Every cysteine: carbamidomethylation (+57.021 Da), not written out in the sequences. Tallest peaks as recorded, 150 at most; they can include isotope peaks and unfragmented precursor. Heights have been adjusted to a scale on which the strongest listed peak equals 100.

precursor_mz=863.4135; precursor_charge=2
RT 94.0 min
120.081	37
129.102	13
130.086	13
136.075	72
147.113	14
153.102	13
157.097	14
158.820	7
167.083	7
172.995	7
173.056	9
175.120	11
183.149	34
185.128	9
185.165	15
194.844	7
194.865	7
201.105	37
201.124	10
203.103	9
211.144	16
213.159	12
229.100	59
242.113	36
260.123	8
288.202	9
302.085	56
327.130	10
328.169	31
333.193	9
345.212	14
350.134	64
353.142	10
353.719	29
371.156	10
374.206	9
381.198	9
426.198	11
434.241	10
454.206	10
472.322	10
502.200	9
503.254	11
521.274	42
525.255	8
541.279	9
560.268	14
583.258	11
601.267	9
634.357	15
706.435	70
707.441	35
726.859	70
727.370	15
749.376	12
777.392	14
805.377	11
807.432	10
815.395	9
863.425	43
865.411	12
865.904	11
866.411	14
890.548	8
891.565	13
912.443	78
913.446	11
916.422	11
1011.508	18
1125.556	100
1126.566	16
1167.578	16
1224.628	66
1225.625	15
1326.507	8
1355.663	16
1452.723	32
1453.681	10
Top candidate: GDTPMVNVYDISTWK
Match probability: 0.99
Modified residues: none
Chemical formula: C77H116N18O25S
Intensity explained: 52%
Bonds covered: 13 of 14
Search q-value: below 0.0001
Observed mass: 1724.812 Da
Order taken from the database: G1-D2
Fragment ions:
ion	m/z
y1	147.113
y2	333.193
y3	434.241
y4	521.274
y5	634.357
y6	749.376
y7	912.443
y8	1011.508
y9	1125.556
y10	1224.628
y11	1355.663
y12	1452.723
y12(2+)	726.859
y13(2+)	777.392
b2	173.056
b4	371.156
b5	502.200
b6	601.267
y1-H2O	129.102
y1-NH3	130.086
y4-H2O	503.254
b4-H2O	353.142
b6-H2O	583.258
int PM-CO	201.105
int IS	201.124
int PM	229.100
int PMV	328.169
int PMVNV	541.279
Imm-Y	136.075
y7 iso1	913.446
y9 iso1	1126.566
y10 iso1	1225.625

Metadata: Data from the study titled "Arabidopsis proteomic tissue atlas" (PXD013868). The sample was obtained from Arabidopsis thaliana. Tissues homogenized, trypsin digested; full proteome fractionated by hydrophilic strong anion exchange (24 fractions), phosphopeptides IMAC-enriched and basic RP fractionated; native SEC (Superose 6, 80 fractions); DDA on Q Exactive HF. Sample conditions: strain: Columbia-0; genotype: wild type. Digestion: trypsin. Run on Q Exactive HF, fragmented with HCD.